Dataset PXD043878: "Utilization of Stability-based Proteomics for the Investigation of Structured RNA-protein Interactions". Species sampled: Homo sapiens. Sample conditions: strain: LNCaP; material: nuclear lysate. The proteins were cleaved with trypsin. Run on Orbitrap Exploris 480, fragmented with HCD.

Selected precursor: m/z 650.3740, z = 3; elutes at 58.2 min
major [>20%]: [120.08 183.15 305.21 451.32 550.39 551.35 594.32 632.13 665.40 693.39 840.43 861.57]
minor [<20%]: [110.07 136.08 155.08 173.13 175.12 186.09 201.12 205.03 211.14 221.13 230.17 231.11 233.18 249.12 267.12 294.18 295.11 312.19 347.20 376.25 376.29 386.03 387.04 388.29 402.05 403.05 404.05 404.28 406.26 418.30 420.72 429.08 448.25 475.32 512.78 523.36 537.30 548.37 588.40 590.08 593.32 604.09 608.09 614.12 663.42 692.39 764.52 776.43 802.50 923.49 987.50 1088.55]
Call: (tmtpro)-TMGVM(ox)FTPLTVK(tmtpro) (99%)
PTMs: a TMTpro tag on the N-terminus, oxidation on M5 and a TMTpro tag on K12; Molecular formula: C76[13C]14H151N15[15N]4O23S2; Theoretical neutral mass: 1948.1023 Da; Explained intensity: 69%; Protein: Eukaryotic translation initiation factor 3 subunit F (EIF3F, O00303); Position in protein: 227-238; Protein's organism: Homo sapiens; Measured neutral mass: 1948.100 Da
Peak annotations: b4 693.39 | imm. F 120.08 | b3 594.32 | y1 451.32 | b5 840.43 | int. PL-CO 183.15 | y2 550.39 | y5 861.57 | intact tag 305.21 | a4 665.40 | int. PL 211.14 | b1 406.26 | b5-CH4SO 776.43 | int. TPL-H2O 294.18 | b2 537.30 | int. TV-CO 173.13 | int. TPL 312.19 | y4 764.52 | int. M(ox)F 295.11 | int. FT 249.12 | int. FT-H2O 231.11 | int. FT-CO 221.13 | int. M(ox)F-CO 267.12 | int. TV 201.12 | b6-CH4SO 923.49 | b7 1088.55 | b6 987.50